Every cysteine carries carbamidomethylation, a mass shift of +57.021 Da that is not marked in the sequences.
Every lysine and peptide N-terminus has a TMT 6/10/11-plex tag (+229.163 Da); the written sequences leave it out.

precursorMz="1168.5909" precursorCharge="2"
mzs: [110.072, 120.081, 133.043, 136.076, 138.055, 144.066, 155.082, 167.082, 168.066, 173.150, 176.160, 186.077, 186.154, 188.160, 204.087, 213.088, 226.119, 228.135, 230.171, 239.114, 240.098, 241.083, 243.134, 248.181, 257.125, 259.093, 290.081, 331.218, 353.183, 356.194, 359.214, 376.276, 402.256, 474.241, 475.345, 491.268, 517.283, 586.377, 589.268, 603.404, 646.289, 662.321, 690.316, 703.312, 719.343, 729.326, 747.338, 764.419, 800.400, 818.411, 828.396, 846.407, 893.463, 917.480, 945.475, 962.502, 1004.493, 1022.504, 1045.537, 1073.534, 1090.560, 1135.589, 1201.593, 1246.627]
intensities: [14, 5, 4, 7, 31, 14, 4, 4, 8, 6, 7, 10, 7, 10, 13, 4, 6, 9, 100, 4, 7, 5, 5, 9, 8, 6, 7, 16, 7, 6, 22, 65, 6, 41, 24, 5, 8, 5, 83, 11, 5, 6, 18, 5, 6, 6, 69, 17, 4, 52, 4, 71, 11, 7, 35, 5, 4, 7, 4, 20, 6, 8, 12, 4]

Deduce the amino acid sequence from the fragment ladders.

Precursor record: m/z 1168.5909 | charge 2+ | neutral mass 2335.167 Da.

Here is the y series, read from the C-terminus and starting from water plus a proton (19.018):
y1 376.276: +357.258 = K(+229.16)
y2 475.345: +99.069 = V
y4 764.419: +289.074 = a gap (could be C(+57.02) + E, in either order)
y5 893.463: +129.044 = E
y6 1022.504: +129.041 = E
y7 1135.589: +113.085 = L/I
Spacing between the final y ion and MH+: 1200.59 = a stretch that the mass alone does not identify

Reading the b ions from the N-terminus, with a proton (1.007) as the start:
b1 359.214: +358.207 = E with the terminal +229.16
b2 474.241: +115.027 = maybe D
b3 589.268: +115.027 = D
b4 690.316: +101.048 = T
b5 747.338: +57.022 = G
b6 846.407: +99.069 = V
b7 945.475: +99.068 = V
b8 1073.534: +128.059 = Q
b9 1201.593: +128.059 = Q

Sequence with mass gaps: E{115.027}DTGVVQQLEE{289.074}VK. L is written for L/I.

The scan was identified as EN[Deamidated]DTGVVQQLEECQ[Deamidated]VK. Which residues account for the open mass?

N[Deamidated] weighs 115.027, for the gap of 115.027.
C[Carbamidomethyl]Q[Deamidated] weighs 289.073, for the gap of 289.074.
Peptide mass: 2335.162 Da (calculated).

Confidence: firm
Fragment matches:
133.043 imm. C(cam)
228.135 internal VQ
230.171 cleaved tag
241.083 internal EE-H2O
243.134 internal LE
257.125 internal QQ
259.093 internal EE
290.081 internal EC
331.218 a1
356.194 internal VQQ
359.214 b1
376.276 y1
474.241 b2
475.345 y2
586.377 y3-H2O
589.268 b3
662.321 a4
690.316 b4
719.343 a5
729.326 b5-H2O
747.338 b5
764.419 y4
818.411 a6
828.396 b6-H2O
846.407 b6
893.463 y5
917.480 a7
945.475 b7
1004.493 y6-H2O
1022.504 y6
1045.537 a8
1073.534 b8
1135.589 y7
1201.593 b9
1246.627 y8-NH3